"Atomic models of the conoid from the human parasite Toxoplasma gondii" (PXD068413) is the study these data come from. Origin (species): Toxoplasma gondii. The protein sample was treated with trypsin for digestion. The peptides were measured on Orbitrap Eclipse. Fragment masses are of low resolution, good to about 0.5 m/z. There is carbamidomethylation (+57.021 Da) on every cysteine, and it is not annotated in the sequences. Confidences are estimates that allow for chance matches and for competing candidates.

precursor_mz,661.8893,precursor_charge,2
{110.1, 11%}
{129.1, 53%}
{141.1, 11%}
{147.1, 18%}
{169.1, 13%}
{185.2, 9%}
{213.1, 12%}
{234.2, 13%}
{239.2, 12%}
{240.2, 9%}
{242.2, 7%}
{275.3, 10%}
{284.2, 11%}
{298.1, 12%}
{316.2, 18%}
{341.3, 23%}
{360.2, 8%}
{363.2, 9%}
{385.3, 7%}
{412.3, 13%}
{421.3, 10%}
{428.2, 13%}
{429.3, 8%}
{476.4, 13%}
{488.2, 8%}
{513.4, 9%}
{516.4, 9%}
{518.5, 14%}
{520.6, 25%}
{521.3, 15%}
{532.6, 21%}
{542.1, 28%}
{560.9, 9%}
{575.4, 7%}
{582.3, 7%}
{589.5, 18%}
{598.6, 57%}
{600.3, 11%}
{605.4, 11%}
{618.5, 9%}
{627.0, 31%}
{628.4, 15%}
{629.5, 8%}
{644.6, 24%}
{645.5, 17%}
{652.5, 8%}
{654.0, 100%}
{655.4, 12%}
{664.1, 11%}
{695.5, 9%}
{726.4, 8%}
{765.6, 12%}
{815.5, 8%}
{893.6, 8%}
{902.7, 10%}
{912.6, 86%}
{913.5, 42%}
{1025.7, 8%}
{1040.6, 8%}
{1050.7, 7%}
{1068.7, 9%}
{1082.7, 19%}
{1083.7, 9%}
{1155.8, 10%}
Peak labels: y1 +K at 147.1, y6 at 628.4, y7 +H at 765.6, y8 +H at 902.7, y11^2 +AVH at 605.4, b2 +IA at 185.2, b3 +V at 284.2, b4 +H at 421.3, b6 +HH at 695.5, b8 +PT at 893.6, y1-18 at 129.1, y2-18 at 242.2, y4-18 at 412.3, y5-18 at 513.4, imm H at 110.1, y6 isotope at 629.5
Interpretation: IAVHHHPTGLLK, probability 90%
Modifications: none
Precursor error: +1.6 ppm
Intensity explained: 20%
Backbone bonds with an ion: 8 of 11
Precursor neutral mass: 1321.764 Da